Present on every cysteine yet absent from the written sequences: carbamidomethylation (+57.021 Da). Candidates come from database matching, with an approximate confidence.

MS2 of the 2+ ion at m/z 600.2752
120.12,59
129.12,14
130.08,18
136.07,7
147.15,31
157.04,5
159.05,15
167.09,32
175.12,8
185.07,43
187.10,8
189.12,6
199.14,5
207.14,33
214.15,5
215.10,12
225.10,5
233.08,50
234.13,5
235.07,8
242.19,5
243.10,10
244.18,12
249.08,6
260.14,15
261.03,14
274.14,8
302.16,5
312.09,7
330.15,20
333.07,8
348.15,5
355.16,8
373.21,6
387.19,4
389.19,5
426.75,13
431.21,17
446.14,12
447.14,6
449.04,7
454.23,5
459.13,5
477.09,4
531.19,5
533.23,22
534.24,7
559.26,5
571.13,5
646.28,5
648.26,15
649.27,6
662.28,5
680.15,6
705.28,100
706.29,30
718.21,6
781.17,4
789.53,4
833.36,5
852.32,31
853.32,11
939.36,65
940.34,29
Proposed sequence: EMSFGDCLIK [0.99]
Modified residues: only the fixed ones; Theoretical neutral mass: 1198.5362 Da; Intensity explained: 58%; Bond coverage: 8 of 9
Peak assignments:
- immonium F, 120.12
- y1-18, 129.12
- y1-17, 130.08
- y1, 147.15
- a2, 233.08
- y2-18, 242.19
- y2-17 or b2-18, 243.10
- y2, 260.14
- b2, 261.03
- b3-18, 330.15
- b3, 348.15
- y3-18, 355.16
- y3, 373.21
- y7(2+), 426.75
- b4-18, 477.09
- y4, 533.23
- y5, 648.26
- y6, 705.28
- y6 M+1, 706.29
- y7, 852.32
- y7 M+1, 853.32
- y8, 939.36

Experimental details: Organisms in this study: Drosophila melanogaster and Homo sapiens. The sample: strain: S2. The sample was digested using trypsin. Spectra from Orbitrap Fusion. Fragment m/z values are accurate only to about 0.5.